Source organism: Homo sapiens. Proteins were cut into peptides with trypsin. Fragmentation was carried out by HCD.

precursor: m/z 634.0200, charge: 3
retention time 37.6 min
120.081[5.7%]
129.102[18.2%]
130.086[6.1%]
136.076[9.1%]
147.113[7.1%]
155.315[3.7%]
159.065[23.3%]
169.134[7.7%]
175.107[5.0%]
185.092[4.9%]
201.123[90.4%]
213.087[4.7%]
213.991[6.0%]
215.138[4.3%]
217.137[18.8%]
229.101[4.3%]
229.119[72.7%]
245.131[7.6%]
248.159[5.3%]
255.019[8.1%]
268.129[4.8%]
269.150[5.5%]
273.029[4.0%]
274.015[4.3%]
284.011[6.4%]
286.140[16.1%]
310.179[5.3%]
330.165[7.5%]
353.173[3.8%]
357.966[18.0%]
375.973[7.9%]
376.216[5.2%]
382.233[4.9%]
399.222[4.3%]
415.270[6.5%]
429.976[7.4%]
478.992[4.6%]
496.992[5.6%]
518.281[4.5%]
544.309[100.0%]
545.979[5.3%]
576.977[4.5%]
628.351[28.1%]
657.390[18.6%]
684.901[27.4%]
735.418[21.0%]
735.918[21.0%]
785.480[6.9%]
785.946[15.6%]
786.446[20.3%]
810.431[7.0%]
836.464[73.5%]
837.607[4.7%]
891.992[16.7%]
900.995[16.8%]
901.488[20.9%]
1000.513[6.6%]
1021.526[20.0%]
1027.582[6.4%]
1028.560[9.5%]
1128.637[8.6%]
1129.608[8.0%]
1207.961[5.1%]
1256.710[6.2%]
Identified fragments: y_1-H2O 129.102, y_1-NH3 130.086, y_1 147.113, a_2 201.123, int TL 215.138, b_2 229.119, y_2 248.159, b_3 330.165, y_3 376.216, y_5 544.309, y_11 2+ 628.351, y_6 657.390, y_12 2+ 684.901, y_13 2+ 735.418, y_13 2+ iso1 735.918, y_7 785.480, y_14 2+ 785.946, y_14 2+ iso1 786.446, y_15 2+ 836.464, y_16-H2O 2+ 891.992, y_16 2+ 900.995, y_9 1027.582
Best hit: VETTTLN[Deamidated]IQNKIPAQTK
Conf.: tentative
Other possibilities: VETTTLNIQN[Deamidated]KIPAQTK [speculative]; VETTTLNIQ[Deamidated]NKIPAQTK [speculative]
Localization is not certain.
Protein match: Syndecan-2 (SDC2, P34741) | Organism: Homo sapiens